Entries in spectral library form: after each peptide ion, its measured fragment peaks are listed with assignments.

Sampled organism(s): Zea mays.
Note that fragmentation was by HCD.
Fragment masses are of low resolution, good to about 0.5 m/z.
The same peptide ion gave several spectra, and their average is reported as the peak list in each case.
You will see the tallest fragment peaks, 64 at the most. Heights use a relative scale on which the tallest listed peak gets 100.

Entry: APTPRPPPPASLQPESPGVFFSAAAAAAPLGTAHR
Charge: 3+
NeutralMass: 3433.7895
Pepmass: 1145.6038
mz: [129.5, 171.1, 175.2, 185.1, 213.3, 215.2, 227.3, 254.3, 314.3, 411.3, 523.3, 526.5, 567.5, 577.6, 599.4, 600.5, 603.3, 656.1, 716.4, 751.5, 752.6, 787.5, 822.6, 823.5, 893.6, 894.6, 900.6, 906.6, 939.1, 964.6, 965.7, 996.8, 998.4, 1035.6, 1036.6, 1037.6, 1063.7, 1070.7, 1073.5, 1106.7, 1107.7, 1136.7, 1165.9, 1177.7, 1182.7, 1183.6, 1199.7, 1228.8, 1239.9, 1240.8, 1264.8, 1265.8, 1282.8, 1283.9, 1310.8, 1311.8, 1312.7, 1411.8, 1412.9, 1537.0, 1558.9, 1559.9, 1624.0, 1812.0]
intensity: [22, 19, 34, 22, 23, 84, 19, 20, 32, 19, 23, 23, 24, 24, 20, 30, 50, 22, 45, 100, 36, 80, 66, 26, 61, 35, 20, 39, 20, 48, 25, 19, 19, 62, 26, 22, 25, 22, 26, 51, 39, 20, 21, 40, 31, 20, 20, 19, 18, 19, 58, 36, 25, 28, 88, 75, 19, 45, 29, 20, 37, 34, 19, 20]
assignment: [null, null, "y1", null, null, null, null, null, null, null, "b5", null, null, null, null, null, null, "b13++", null, "y7", "y7 iso1", null, "y8", "y8 iso1", "y9", "y9 iso1", null, "y19++", "b19++", "y10", "y10 iso1", null, null, "y11", "y11 iso1", null, null, null, null, "y12", "y12 iso1", null, null, "y13", "b12", null, null, null, null, null, "y14", "y14 iso1", "a13", null, "b13", "b13 iso1", null, "y15", "y15 iso1", "b15", "y16", "y16 iso1", "b16", "y19"]
Match probability: 99%

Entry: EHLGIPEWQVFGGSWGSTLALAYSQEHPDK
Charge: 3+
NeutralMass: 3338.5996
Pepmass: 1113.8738
mz: [129.3, 136.0, 159.1, 175.2, 183.2, 186.1, 227.1, 261.2, 262.2, 267.2, 326.2, 359.2, 361.3, 375.2, 376.4, 380.3, 395.2, 413.3, 419.4, 437.3, 474.3, 482.6, 522.4, 541.3, 550.4, 562.4, 596.3, 632.5, 645.4, 670.3, 773.5, 776.5, 840.5, 841.6, 891.6, 928.5, 929.4, 962.5, 966.6, 967.8, 975.9, 1003.5, 1029.6, 1030.7, 1035.8, 1069.3, 1074.6, 1090.6, 1092.8, 1126.1, 1131.2, 1187.7, 1189.8, 1258.7, 1259.7, 1340.8, 1341.9, 1362.4, 1396.1, 1397.8, 1398.7, 1399.8, 1559.9, 1616.9]
intensity: [48, 39, 46, 29, 29, 31, 33, 51, 34, 30, 28, 46, 28, 45, 30, 36, 28, 27, 38, 37, 28, 28, 71, 36, 93, 33, 32, 28, 33, 32, 27, 27, 30, 40, 28, 33, 27, 35, 30, 32, 100, 48, 29, 37, 31, 36, 80, 27, 28, 29, 29, 46, 33, 68, 35, 36, 28, 29, 54, 48, 57, 32, 28, 28]
assignment: ["y1-H2O", "Imm-Y", "Imm-W", null, null, null, null, null, "y2", "b2", null, "y3", null, null, null, "b3", null, null, null, "b4", null, null, null, null, "b5", null, null, null, null, null, null, "b7", "y7", null, null, null, null, "b8", null, null, null, "y8", null, null, null, null, "y9", "b9", null, null, null, "y10", "y22++ or b10", "y11", "y11 iso1", null, null, null, "y25++", null, null, null, "y14", "y15"]
Match probability: 99%

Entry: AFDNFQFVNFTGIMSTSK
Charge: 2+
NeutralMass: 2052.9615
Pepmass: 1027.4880
mz: [129.4, 136.1, 147.1, 183.1, 191.1, 211.2, 219.1, 228.2, 230.1, 234.2, 235.1, 262.1, 276.1, 293.2, 306.2, 334.3, 335.3, 340.3, 359.2, 377.3, 391.3, 403.3, 422.3, 431.2, 439.4, 448.2, 474.3, 488.3, 550.3, 553.3, 554.5, 567.3, 578.3, 595.4, 611.4, 619.4, 635.4, 652.4, 706.4, 723.5, 797.5, 798.5, 824.5, 825.5, 853.4, 912.5, 959.3, 971.6, 1017.8, 1018.7, 1068.6, 1085.6, 1086.6, 1138.7, 1184.6, 1185.7, 1331.7, 1332.8, 1442.8, 1443.8, 1459.9, 1460.7, 1477.8, 1478.8]
intensity: [24, 24, 19, 20, 35, 19, 29, 17, 27, 32, 25, 23, 21, 16, 31, 21, 22, 19, 17, 42, 17, 31, 49, 26, 20, 30, 21, 21, 44, 78, 19, 16, 20, 47, 17, 16, 17, 18, 28, 64, 33, 22, 66, 17, 26, 18, 25, 51, 18, 20, 22, 100, 30, 21, 85, 32, 85, 36, 36, 18, 33, 18, 29, 29]
assignment: [null, null, "y1", null, "a2", null, "b2", null, null, "y2", null, null, null, null, "a3", "b3", "y3", null, null, null, null, null, "y4", "b4-NH3", null, "b4", null, null, null, "y5", "y5 iso1", "a5", "b5-NH3", "b5", null, null, null, null, "b6-NH3 or y7-NH3", "y7", null, null, "y8", "y8 iso1", "b7-NH3", null, null, "y9", null, "precursor-H2O++", "y10-NH3", "y10", "y10 iso1", null, "y11", "y11 iso1", "y12", "y12 iso1", "y13-NH3", "y13-NH3 iso1", "y13", "y13 iso1", null, null]
Match probability: 99%

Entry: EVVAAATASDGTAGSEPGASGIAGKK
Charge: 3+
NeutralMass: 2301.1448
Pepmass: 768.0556
mz: [175.1, 242.2, 328.2, 332.3, 387.3, 399.3, 414.3, 453.3, 524.3, 541.4, 552.1, 554.5, 788.7, 795.7, 885.6, 886.7, 917.2, 943.8, 952.7, 1014.6, 1028.7, 1101.7, 1158.7, 1229.7, 1387.9, 1388.9]
intensity: [6, 10, 18, 5, 4, 10, 10, 5, 5, 7, 22, 7, 14, 25, 100, 34, 39, 14, 36, 13, 4, 17, 41, 26, 14, 7]
assignment: [null, null, "b3", "y3", "y13+++", "b4", null, "b5-NH3", null, "b6", null, "y19+++", "y9", "y18++", "y10", "y10 iso1", "y21++", "y22-H2O++", "y22++", "y11", "y24-H2O++", "y12", "y13", "y14", "y16", "y16 iso1"]
Match probability: 99%

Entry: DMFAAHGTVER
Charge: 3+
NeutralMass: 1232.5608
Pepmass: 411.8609
mz: [110.2, 111.2, 116.2, 120.1, 121.1, 129.2, 130.1, 131.2, 136.1, 147.0, 153.0, 153.9, 158.1, 159.0, 166.0, 171.0, 172.0, 175.0, 181.1, 191.1, 192.1, 195.1, 201.1, 209.1, 212.2, 218.1, 219.1, 220.1, 229.1, 240.1, 247.0, 251.1, 252.0, 262.0, 266.1, 269.0, 280.1, 287.0, 296.1, 304.2, 340.8, 349.6, 350.2, 358.9, 367.7, 385.3, 386.1, 399.1, 403.2, 420.7, 494.3, 504.2, 505.2, 524.2, 543.3, 544.3, 561.2, 562.2, 575.2, 698.3, 699.3, 769.3, 770.4, 840.4]
intensity: [29, 4, 4, 62, 6, 7, 15, 4, 4, 11, 15, 6, 5, 8, 5, 100, 8, 30, 10, 21, 8, 9, 7, 17, 6, 5, 82, 9, 6, 6, 5, 5, 4, 5, 5, 5, 7, 8, 4, 5, 17, 65, 28, 5, 24, 24, 4, 7, 10, 21, 20, 16, 5, 4, 11, 5, 97, 26, 4, 25, 11, 18, 7, 7]
assignment: [null, null, null, "Imm-F", null, null, null, null, null, null, null, null, null, null, null, null, null, "y1", null, null, null, null, null, null, null, null, "a2", null, "b2-H2O", null, "b2", null, null, null, null, null, null, "y2-NH3", null, "y2", "y6-H2O++", "y6++", null, null, null, "y7++", null, null, "y3", "y8++", "y9++", "y4", "y4 iso1", null, "y5-H2O", "y5-H2O iso1", "y5", "y5 iso1", null, "y6", "y6 iso1", "y7", "y7 iso1", "y8"]
Match probability: 99%